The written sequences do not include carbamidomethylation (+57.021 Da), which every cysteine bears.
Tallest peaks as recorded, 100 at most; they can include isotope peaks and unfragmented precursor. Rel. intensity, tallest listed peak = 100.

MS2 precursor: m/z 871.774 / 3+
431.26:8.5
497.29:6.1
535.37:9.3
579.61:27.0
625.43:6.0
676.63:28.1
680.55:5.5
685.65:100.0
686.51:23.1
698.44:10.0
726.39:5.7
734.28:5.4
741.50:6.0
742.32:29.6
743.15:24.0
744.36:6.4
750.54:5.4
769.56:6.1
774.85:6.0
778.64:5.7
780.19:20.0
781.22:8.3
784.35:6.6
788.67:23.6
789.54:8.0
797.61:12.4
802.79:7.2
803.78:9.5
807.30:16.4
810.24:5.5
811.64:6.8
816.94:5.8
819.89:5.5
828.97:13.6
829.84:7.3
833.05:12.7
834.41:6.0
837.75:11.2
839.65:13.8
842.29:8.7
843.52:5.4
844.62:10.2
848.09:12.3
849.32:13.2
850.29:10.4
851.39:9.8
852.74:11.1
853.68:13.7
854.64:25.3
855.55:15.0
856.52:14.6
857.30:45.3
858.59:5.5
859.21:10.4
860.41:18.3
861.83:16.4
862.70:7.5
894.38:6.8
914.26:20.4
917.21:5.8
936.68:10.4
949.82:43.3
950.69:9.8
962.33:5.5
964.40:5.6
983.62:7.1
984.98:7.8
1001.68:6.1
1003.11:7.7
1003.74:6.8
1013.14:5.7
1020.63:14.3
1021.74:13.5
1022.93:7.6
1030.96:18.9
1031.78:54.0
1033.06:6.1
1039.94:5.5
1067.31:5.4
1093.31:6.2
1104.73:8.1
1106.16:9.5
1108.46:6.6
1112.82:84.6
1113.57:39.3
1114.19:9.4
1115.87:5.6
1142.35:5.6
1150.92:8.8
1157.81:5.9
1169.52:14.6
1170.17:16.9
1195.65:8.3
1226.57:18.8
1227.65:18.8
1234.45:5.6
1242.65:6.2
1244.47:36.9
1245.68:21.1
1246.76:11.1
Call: EFIYYADVKDPDHFPFVVLGNK - high, 99%
Modifications: none; Molecular formula: C126H177N27O34; Cleavages seen: 9 of 21; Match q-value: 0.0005; Protein match: Ras-related protein Rab-9B (Rab9b, Q8BHH2); Location: 104-125; Taxon: Mus musculus
Peaks accounted for:
* 685.65 = y12(2+)
* 1112.82 = y19(2+)
* 949.82 = y17(2+)
* 1244.47 = b10
* 914.26 = y16(2+)
* 1030.96 = y18(2+)
* 1226.57 = b10-H2O
* 1227.65 = b10-NH3
* 807.30 = y14(2+)
* 1020.63 = y9
* 828.97 = y21(3+)
* 797.61 = b13(2+)
* 431.26 = y4
* 1242.65 = y21(2+)

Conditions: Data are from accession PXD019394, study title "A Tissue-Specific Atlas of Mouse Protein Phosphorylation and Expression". The biological source of the sample is Mus musculus. Recorded for this sample: run type: fraction series; material: brain; extract: whole proteome, in-gel tryptic digest; fraction: 11. Protease used: trypsin. The mass spectrometer used was LTQ Orbitrap, with CID as the fragmentation method. Fragment tolerance: 0.5 m/z.